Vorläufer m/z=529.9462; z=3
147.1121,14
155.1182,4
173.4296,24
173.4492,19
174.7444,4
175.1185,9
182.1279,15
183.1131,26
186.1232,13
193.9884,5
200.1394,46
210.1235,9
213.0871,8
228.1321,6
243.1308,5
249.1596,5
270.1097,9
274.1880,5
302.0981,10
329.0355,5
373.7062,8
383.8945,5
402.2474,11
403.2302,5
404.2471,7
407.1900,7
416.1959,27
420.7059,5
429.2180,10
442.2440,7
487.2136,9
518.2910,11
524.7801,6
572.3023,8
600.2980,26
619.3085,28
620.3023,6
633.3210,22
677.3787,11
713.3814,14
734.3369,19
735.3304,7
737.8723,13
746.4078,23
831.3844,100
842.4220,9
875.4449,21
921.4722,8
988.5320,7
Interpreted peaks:
- 147.11: y_1
- 302.10: DGE internal
- 373.71: y_6^2
- 404.25: y_3
- 429.22: y_7-H2O^2
- 487.21: DNKE internal
- 518.29: y_4
- 572.30: a_6
- 600.30: b_6
- 633.32: y_5
- 713.38: b_7
- 737.87: y_13^2
- 746.41: y_6
- 842.42: b_8
- 875.44: y_7
- 988.53: y_8
Suggested sequence: IGKDGEIELDNKEK (99%)
Molecular formula: C67H114N18O26
Calculated mass: 1586.8152 Da
Explained intensity: 31%
Bonds covered: 8 of 13
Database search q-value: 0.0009
Protein match: CRISPR-associated autoregulator DevR family protein protein (CD630_29800, Q184H1)
Organism: Clostridioides difficile

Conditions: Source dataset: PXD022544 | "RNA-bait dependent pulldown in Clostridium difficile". The sample was obtained from Clostridioides difficile 630. Sample conditions: strain: 630; material: cell lysate; extract: RNA-bait pull-down eluate (streptavidin beads). The protein sample was treated with trypsin for digestion. Measured on Orbitrap Fusion (HCD).